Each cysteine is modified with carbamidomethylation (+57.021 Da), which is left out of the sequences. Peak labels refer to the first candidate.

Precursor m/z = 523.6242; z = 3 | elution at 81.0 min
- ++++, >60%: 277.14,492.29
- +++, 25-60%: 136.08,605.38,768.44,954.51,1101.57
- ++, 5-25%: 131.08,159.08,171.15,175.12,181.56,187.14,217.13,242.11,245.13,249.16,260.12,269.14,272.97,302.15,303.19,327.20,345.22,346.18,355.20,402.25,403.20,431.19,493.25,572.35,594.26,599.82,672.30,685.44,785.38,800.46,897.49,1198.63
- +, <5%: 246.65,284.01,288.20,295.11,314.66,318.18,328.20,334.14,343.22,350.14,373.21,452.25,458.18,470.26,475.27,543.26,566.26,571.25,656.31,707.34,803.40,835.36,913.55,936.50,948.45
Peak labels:
175.12,y1 +R
288.20,y2 +I
402.25,y3 +N
572.35,y4 +K[Acetyl]
685.44,y5 +L
343.22,y5++
800.46,y6 +D
913.55,y7 +L
346.18,b3 +VVM[Oxidation]
493.25,b4 +F
656.31,b5 +Y
171.15,a2
318.18,a3
136.08,imm. Y
Best hit: VVM[Oxidation]FYLDLK[Acetyl]NIR (prob. 0.99)
Modifications: oxidation on M3 and acetylation on K9
Chemical formula: C73H117N17O19S
Share of listed intensity explained: 19%
From protein: Aspartate--tRNA ligase, cytoplasmic (DPS1, P04802)
Location: 532-543
Protein's organism: Saccharomyces cerevisiae
Observed mass: 1567.851 Da
Stretches of unproven order: V1-M3

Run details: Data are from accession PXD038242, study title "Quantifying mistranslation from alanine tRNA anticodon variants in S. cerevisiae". The sample was taken from Saccharomyces cerevisiae. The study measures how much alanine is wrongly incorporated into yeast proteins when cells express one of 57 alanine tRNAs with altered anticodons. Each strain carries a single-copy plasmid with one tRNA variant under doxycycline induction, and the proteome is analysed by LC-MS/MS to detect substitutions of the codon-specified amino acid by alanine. Sample details: material: cells; medium: medium lacking leucine and uracil. Cleavage enzyme: trypsin. Instrument used: Orbitrap Eclipse. Fragmentation used: HCD.